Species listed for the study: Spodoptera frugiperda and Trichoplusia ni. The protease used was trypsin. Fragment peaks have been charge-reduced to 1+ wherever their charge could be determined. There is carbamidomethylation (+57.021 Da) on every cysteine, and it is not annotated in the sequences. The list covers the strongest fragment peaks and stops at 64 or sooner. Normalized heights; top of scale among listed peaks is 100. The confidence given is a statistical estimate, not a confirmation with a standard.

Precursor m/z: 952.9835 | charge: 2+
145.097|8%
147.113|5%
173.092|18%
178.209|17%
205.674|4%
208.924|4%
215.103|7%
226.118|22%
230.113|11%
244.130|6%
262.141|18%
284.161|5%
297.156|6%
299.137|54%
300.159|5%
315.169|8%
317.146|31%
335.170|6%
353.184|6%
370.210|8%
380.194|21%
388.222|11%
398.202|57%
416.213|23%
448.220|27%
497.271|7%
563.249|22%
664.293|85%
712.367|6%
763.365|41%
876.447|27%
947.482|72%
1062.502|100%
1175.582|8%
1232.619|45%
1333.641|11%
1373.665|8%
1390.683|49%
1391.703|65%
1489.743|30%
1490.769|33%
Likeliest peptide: TAGSVVGTGLN[Deamidated]ALVTDWDK
Reliability: 99%
Lower-ranked matches: none found
PTMs: deamidation on N11 | Formula: C83H133N21O30 | Precursor mass error: -0.1 ppm | Observed mass: 1903.952 Da
Fragment assignments: 147.113 = y1+ | 262.141 = y2+ | 448.220 = y3+ | 563.249 = y4+ | 664.293 = y5+ | 763.365 = y6+ | 876.447 = y7+ | 947.482 = y8+ | 1062.502 = y9+ | 1175.582 = y10+ | 1232.619 = y11+ | 1333.641 = y12+ | 1390.683 = y13+ | 1489.743 = y14+ | 173.092 = b2+ | 230.113 = b3+ | 317.146 = b4+ | 416.213 = b5+ | 244.130 = y2-H2O+ | 1373.665 = y13-NH3+ | 299.137 = b4-H2O+ | 398.202 = b5-H2O+ | 497.271 = b6-H2O+ | 712.367 = b9-H2O+ | 145.097 = a2+